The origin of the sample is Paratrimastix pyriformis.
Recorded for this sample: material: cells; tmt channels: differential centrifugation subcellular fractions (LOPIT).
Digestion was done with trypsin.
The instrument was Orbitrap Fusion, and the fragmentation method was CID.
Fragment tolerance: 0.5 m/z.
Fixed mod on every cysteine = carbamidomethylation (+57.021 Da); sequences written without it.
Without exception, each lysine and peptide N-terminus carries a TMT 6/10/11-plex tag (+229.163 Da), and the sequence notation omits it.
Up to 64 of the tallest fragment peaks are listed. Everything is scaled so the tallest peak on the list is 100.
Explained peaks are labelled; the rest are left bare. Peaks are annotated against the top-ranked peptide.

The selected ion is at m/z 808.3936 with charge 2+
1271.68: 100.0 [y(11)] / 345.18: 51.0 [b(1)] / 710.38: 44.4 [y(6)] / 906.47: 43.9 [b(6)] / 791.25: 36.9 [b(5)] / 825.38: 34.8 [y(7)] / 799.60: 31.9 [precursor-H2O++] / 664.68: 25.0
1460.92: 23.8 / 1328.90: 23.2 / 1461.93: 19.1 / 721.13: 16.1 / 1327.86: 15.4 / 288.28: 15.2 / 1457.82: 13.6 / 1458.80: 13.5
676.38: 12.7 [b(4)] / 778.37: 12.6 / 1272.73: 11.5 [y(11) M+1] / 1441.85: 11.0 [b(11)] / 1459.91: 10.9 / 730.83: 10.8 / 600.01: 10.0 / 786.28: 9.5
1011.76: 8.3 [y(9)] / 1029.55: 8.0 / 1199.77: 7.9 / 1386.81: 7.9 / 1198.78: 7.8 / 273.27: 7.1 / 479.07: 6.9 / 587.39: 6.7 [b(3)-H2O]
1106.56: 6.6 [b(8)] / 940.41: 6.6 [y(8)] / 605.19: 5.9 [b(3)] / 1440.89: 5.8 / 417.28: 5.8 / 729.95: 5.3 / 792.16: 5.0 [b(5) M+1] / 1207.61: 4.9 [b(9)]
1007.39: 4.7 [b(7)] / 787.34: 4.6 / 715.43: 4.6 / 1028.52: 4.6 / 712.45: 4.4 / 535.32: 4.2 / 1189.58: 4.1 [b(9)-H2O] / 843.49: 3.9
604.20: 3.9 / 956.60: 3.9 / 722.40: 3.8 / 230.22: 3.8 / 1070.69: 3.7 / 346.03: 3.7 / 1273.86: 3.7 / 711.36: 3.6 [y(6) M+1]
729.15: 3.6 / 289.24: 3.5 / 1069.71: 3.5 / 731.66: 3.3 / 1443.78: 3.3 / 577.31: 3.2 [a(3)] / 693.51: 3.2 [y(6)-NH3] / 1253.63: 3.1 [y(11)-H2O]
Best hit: DPYADDTVTYAR
Chance of being right: 99%
Could also be: none found
Molecular formula: C68[13C]4H107N16[15N]O25
Mass error: -0.1 ppm
Explained intensity: 56%
Bond coverage: 9 of 11
Protein match: Uncharacterized protein (PAPYR_8391, A0ABQ8UEX9)
Location: 525-536
Protein's organism: Paratrimastix pyriformis
Observed mass: 1614.773 Da
Order taken from the database: P2-Y3, Y10-A11